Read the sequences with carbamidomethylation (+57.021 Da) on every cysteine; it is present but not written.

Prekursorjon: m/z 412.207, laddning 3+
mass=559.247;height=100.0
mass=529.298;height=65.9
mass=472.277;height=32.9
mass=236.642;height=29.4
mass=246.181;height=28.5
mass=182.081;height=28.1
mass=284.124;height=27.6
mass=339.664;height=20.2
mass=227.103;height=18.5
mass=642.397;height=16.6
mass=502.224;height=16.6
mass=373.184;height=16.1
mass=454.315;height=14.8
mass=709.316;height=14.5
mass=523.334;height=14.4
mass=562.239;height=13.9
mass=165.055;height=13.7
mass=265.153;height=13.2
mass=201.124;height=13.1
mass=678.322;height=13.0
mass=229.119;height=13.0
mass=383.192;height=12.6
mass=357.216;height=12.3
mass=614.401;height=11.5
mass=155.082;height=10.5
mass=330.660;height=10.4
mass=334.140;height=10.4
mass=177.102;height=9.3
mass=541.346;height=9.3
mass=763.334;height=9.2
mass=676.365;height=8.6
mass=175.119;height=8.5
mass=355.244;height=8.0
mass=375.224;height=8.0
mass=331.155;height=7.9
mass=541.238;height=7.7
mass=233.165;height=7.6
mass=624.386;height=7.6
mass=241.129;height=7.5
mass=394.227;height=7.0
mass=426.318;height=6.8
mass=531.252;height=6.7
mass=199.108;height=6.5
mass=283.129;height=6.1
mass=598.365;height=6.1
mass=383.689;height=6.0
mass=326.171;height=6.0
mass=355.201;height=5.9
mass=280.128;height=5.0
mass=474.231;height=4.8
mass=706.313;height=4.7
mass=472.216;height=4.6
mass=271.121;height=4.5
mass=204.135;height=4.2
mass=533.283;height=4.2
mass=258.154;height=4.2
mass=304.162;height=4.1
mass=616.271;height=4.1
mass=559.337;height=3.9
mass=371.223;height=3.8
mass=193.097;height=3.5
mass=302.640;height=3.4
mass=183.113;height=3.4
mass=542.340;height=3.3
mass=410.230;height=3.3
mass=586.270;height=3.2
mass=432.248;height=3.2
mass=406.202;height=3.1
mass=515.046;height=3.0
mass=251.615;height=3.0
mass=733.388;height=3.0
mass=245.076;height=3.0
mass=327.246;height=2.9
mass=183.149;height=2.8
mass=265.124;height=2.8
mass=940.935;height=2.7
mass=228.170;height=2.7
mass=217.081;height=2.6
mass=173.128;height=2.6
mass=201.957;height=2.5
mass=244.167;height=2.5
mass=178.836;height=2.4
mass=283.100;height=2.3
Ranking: {"TRDEGFGPEVK": "confident, 99%"}
Mods: none | Matched intensity: 62% | Backbone bonds with an ion: 8 of 10 | From protein: Glutamyl-tRNA(Gln) amidotransferase subunit A (gatA, O66610) | Protein's organism: Aquifex aeolicus | Precursor neutral mass: 1233.599 Da | Residues the ladder does not order: T1-R2, V10-K11
Annotated peaks: 246.181 y2, 375.224 y3, 472.277 y4, 236.642 y4++, 529.298 y5, 265.153 y5++, 676.365 y6, 733.388 y7, 258.154 b2, 373.184 b3, 502.224 b4, 251.615 b4++, 559.247 b5, 280.128 b5++, 706.313 b6, 763.334 b7, 228.170 y2-H2O, 357.216 y3-H2O, 241.129 b2-NH3, 541.238 b5-H2O, 271.121 b5-H2O++, 474.231 a4, 531.252 a5, 678.322 a6, 406.202 parent-H2O+++, 155.082 int. GP, 199.108 int. PE-CO, 201.124 int. EV-CO, 217.081 int. DE-CO, 227.103 int. PE, 229.119 int. EV, 245.076 int. DE, 284.124 int. GPE, 326.171 int. PEV, 334.140 int. EGF, 383.192 int. GPEV

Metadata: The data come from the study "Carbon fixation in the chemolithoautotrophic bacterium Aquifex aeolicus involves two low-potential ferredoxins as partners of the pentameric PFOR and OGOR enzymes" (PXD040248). The sample material stems from Aquifex aeolicus. Proteins were digested with trypsin. The peptide ions were fragmented by HCD; the mass spectrometer was Q Exactive.